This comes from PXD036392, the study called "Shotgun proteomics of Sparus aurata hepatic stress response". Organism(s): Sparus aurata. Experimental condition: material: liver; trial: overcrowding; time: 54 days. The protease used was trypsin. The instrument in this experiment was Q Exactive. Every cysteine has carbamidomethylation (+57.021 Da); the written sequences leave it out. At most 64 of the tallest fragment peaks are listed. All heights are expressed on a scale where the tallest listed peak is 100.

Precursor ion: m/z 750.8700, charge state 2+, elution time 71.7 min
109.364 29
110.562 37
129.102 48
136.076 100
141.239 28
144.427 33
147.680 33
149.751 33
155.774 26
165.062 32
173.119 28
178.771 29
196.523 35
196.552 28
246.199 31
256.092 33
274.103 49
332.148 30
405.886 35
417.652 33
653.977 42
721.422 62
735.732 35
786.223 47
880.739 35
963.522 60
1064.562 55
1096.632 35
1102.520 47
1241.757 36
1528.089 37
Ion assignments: 129.10 (y1-H2O); 136.08 (Imm-Y); 256.09 (b3-H2O); 274.10 (b3); 721.42 (y6); 963.52 (y8); 1064.56 (y9)
Leading candidate: ASDYTNQGLQYLK (prob. 90%)
Intensity explained: 33% | Backbone bonds with an ion: 4 of 12 | Source protein: MICOS complex subunit MIC13 (MICOS13, A0A671UK16) | Protein positions: 97-109 | Organism: Sparus aurata | Neutral mass: 1499.725 Da | Residues the ladder does not order: A1-D3, N6-Q7, G8-K13